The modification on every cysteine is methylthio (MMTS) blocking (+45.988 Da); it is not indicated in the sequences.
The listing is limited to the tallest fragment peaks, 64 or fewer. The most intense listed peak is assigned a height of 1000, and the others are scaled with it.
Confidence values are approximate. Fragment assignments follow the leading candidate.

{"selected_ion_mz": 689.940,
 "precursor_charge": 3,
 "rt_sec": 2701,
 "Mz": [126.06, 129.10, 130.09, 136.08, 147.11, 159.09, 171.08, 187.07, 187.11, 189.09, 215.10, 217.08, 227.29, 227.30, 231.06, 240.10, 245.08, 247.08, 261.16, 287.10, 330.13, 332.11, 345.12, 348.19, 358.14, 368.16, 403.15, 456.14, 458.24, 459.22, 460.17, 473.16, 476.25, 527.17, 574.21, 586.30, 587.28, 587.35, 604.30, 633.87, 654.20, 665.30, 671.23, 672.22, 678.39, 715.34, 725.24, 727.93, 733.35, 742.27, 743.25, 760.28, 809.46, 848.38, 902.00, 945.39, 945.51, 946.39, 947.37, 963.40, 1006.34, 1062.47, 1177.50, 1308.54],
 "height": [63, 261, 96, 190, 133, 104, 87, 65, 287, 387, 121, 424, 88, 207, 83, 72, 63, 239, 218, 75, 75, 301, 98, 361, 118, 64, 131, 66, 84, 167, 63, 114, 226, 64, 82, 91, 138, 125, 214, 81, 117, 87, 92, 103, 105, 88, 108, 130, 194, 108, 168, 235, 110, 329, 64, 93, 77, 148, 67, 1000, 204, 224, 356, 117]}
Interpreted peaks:
147.11 → y1
261.16 → y2
348.19 → y3
476.25 → y4
604.30 → y5
733.35 → y6
848.38 → y7
963.40 → y8
1062.47 → y9
1177.50 → y10
1308.54 → y11
217.08 → b2
332.11 → b3
403.15 → b4
460.17 → b5
574.21 → b6
760.28 → b8
1006.34 → b10
129.10 → y1-H2O
130.09 → y1-NH3
458.24 → y4-H2O
459.22 → y4-NH3
586.30 → y5-H2O
587.28 → y5-NH3
715.34 → y6-H2O
945.39 → y8-H2O
946.39 → y8-NH3
671.23 → b7-H2O
672.22 → b7-NH3
742.27 → b8-H2O
743.25 → b8-NH3
189.09 → a2
187.07 → internal-DA
187.11 → internal-DV-CO
215.10 → internal-DV
231.06 → internal-DD
245.08 → internal-ED
247.08 → internal-MD
287.10 → internal-GND
330.13 → internal-DVD
358.14 → internal-DAGN
Best candidate: SEDAGNDAMDVDDEQQSNK
Assignment confidence: 99%
Elemental formula: C78H122N24O40S; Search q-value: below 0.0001; Order not shown by the fragments: S1-E2, D7-A8

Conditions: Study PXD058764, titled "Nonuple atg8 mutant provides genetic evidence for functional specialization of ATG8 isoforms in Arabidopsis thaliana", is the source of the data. Taxonomy: Arabidopsis thaliana. Conditions of this sample: strain: Col-0; material: seedlings, 7-day-old; extract: streptavidin pull-down of biotinylated proteins, on-bead trypsin digest. Proteins were cut into peptides with trypsin. These are HCD spectra acquired on Orbitrap Exploris 480.